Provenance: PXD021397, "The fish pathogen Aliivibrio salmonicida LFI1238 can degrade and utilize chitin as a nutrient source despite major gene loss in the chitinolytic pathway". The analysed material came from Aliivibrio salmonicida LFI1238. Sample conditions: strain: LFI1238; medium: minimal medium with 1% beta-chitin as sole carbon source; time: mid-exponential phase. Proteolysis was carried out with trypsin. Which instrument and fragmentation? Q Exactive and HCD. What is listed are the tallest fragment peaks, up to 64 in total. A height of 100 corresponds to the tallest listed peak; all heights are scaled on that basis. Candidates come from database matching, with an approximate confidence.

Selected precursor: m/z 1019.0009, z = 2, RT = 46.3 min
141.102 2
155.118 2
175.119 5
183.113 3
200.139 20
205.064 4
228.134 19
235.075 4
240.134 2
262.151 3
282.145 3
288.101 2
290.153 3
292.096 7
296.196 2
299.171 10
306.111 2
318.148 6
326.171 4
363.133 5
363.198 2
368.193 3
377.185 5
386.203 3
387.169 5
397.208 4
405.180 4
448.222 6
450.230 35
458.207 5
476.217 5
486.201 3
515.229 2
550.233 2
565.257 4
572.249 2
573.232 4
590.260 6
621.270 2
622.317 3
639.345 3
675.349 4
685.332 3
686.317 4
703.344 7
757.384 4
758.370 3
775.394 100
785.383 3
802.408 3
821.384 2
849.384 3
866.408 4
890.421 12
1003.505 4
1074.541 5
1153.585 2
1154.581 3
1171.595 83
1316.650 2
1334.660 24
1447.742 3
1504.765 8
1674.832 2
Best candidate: NIASM[+15.9949]GLYPAIDPLDSTSR 0.99
Calculated monoisotopic mass: 2035.9885 Da
Share of listed intensity explained: 89%
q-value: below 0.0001
Source protein: ATP synthase subunit beta (atpD, B6EHG4)
Protein positions: 332-350
Organism: Aliivibrio salmonicida
Neutral mass: 2035.987 Da
Residues whose order the peaks leave open: N1-I2, P13-L14
Ions assigned:
  175.119 y1
  262.151 y2
  363.198 y3
  450.230 y4
  565.257 y5
  775.394 y7
  890.421 y8
  1003.505 y9
  1074.541 y10
  1171.595 y11
  1334.660 y12
  1447.742 y13
  1504.765 y14
  228.134 b2
  299.171 b3
  386.203 b4
  590.260 b6
  703.344 b7
  866.408 b8
  757.384 y7-H2O
  758.370 y7-NH3
  1153.585 y11-H2O
  1316.650 y12-H2O
  1674.832 y16-CH4SO
  282.145 b3-NH3
  368.193 b4-H2O
  515.229 b5-H2O
  572.249 b6-H2O
  573.232 b6-NH3
  639.345 b7-CH4SO
  685.332 b7-H2O
  686.317 b7-NH3
  802.408 b8-CH4SO
  849.384 b8-NH3
  200.139 a2
  675.349 a7
  205.064 M[+15.9949]G internal
  235.075 SM[+15.9949] internal
  288.101 ASM[+15.9949]-H2O internal
  292.096 SM[+15.9949]G internal
  306.111 ASM[+15.9949] internal
  318.148 M[+15.9949]GL internal
  326.171 IDP internal
  363.133 ASM[+15.9949]G internal
  397.208 PAID internal
  405.180 SM[+15.9949]GL internal
  1154.581 y11-H2O iso1